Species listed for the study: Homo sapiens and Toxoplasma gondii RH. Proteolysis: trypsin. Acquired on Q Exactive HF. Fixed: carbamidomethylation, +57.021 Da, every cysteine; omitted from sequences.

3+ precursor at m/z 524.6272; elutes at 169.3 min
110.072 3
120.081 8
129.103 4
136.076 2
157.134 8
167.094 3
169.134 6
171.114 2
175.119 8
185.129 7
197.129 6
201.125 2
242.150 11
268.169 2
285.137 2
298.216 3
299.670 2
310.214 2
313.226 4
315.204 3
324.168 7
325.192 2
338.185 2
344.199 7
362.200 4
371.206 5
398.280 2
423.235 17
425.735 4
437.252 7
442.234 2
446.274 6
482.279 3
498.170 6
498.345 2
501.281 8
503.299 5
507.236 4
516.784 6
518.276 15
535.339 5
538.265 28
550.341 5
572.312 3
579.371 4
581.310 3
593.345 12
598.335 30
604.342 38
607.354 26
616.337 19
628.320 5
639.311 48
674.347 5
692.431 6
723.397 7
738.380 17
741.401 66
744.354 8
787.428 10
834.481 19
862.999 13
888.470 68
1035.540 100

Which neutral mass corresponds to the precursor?
The m/z less the proton mass (1.00728), all multiplied by 3, is 1570.860 Da.

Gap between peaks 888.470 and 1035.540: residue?
The step is 147.070; phenylalanine (F) has residue mass 147.068 and matches it.

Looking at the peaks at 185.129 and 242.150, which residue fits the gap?
Taking the difference yields 57.021, in agreement with glycine (G), residue mass 57.021.

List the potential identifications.
1. ALGVPVFFHTTAGVR (0.99)

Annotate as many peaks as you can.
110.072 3 imm. H
120.081 8 imm. F
129.103 4 ?
136.076 2 ?
157.134 8 a2
167.094 3 ?
169.134 6 int VP-CO
171.114 2 int LG
175.119 8 y1
185.129 7 b2
197.129 6 int VP
201.125 2 ?
242.150 11 b3
268.169 2 ?
285.137 2 int FH
298.216 3 ?
299.670 2 ?
310.214 2 ?
313.226 4 ?
315.204 3 ?
324.168 7 ?
325.192 2 ?
338.185 2 ?
344.199 7 int PVF
362.200 4 y7-H2O^2+
371.206 5 y7^2+
398.280 2 ?
423.235 17 ?
425.735 4 ?
437.252 7 ?
442.234 2 ?
446.274 6 ?
482.279 3 ?
498.170 6 ?
498.345 2 ?
501.281 8 ?
503.299 5 y5
507.236 4 ?
516.784 6 ?
518.276 15 y9^2+
535.339 5 ?
538.265 28 ?
550.341 5 ?
572.312 3 ?
579.371 4 ?
581.310 3 ?
593.345 12 ?
598.335 30 ?
604.342 38 y6
607.354 26 ?
616.337 19 y11^2+
628.320 5 ?
639.311 48 ?
674.347 5 ?
692.431 6 ?
723.397 7 y7-H2O
738.380 17 ?
741.401 66 y7
744.354 8 ?
787.428 10 ?
834.481 19 ?
862.999 13 ?
888.470 68 y8
1035.540 100 y9
Further peaks fit a co-eluting peptide: VSHLLGINVTDFTR (3+, m/z 524.62): b3 324.168, y3 423.235, b4 437.252, y4 538.265, b6 607.354, y5 639.311, y6 738.380, b8 834.481